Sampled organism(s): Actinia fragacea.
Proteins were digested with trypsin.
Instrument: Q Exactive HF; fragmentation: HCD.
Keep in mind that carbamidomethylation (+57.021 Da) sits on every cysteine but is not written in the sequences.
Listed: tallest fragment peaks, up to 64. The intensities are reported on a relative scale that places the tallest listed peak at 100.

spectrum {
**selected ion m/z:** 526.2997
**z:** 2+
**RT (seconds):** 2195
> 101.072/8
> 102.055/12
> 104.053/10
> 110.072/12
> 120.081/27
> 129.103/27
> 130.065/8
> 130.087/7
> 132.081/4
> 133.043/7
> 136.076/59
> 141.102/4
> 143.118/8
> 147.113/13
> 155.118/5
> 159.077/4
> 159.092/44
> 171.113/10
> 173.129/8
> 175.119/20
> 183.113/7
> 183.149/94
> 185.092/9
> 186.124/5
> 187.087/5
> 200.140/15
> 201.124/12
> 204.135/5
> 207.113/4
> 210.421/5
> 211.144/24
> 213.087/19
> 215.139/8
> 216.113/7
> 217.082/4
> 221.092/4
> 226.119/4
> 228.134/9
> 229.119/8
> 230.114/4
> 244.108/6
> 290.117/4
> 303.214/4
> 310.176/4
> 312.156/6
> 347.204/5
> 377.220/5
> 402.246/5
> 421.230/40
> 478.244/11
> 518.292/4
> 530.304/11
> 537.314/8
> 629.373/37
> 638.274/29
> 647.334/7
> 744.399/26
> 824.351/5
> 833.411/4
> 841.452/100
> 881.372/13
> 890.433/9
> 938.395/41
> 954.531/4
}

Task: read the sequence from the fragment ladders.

The precursor at m/z 526.2997 with charge 2+ has a neutral mass of 1050.585 Da.

For the y series, read from the C-terminus and start from water plus a proton (19.018):
y1 175.119: +156.101 = R
y3 402.246: +227.127 = a gap (could be A + R, or L/I + N, or Q + V, in either order)
y4 530.304: +128.058 = Q
y5 629.373: +99.069 = V
y6 744.399: +115.026 = D
y7 841.452: +97.053 = P
y8 954.531: +113.079 = L/I
Remaining mass between the last y ion and MH+: 97.06 = P

From these steps alone: PLPDVQ[227.127]R. L stands for leucine or isoleucine, which have the same mass.

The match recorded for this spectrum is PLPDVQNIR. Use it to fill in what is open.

Gap 227.127 -> NI (227.127)
Whole peptide: calculated 1050.582 Da, measured 1050.585.

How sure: 0.99
Matched peaks:
Q immonium 101.072
y1 175.119
a2 183.149
b2 211.144
internal PDV 312.156
y3 402.246
y7++ 421.230
y4 530.304
y5 629.373
y6 744.399
y7 841.452
y8 954.531